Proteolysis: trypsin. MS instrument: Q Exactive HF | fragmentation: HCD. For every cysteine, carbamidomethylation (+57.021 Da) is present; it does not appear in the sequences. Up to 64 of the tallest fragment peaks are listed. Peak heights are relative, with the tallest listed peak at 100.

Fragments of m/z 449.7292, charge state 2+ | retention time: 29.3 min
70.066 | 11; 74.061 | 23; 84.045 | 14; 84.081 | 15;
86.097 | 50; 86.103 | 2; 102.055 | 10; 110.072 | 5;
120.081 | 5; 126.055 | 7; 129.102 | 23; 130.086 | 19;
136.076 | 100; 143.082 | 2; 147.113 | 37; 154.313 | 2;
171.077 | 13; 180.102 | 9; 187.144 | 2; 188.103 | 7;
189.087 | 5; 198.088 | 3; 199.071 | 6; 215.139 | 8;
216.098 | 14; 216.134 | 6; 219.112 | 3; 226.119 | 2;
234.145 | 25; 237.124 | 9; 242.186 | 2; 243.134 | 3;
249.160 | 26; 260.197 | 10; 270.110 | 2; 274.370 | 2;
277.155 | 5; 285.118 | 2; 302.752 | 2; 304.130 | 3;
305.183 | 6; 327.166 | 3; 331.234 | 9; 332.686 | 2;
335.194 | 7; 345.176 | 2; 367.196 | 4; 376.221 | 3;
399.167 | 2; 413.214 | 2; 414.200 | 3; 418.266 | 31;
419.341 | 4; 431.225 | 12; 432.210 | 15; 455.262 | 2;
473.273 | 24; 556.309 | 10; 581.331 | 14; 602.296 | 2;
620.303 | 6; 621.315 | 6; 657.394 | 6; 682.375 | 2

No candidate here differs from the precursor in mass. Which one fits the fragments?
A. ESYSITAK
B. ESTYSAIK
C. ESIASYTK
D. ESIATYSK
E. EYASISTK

B
Per candidate, the matched b and y ions number 2 for A, 6 for B, 2 for C, 3 for D and 2 for E.

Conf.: 0.99
Identified fragments:
74.061	Imm-T
84.045	Imm-E-18
84.081	Imm-K-17
86.097	Imm-L/I
102.055	a1
129.102	y1-18
130.086	y1-17
136.076	Imm-Y
147.113	y1
189.087	a2
199.071	b2-18
242.186	y2-18
260.197	y2
331.234	y3
332.686	y6-18^2+
418.266	y4
581.331	y5
682.375	y6
Further peaks fit a co-eluting peptide: YLM(+15.99)PAGTK/2 at m/z 448.73, with b2 277.155, y3 305.183, y4 376.221, y5 473.273, y6 620.303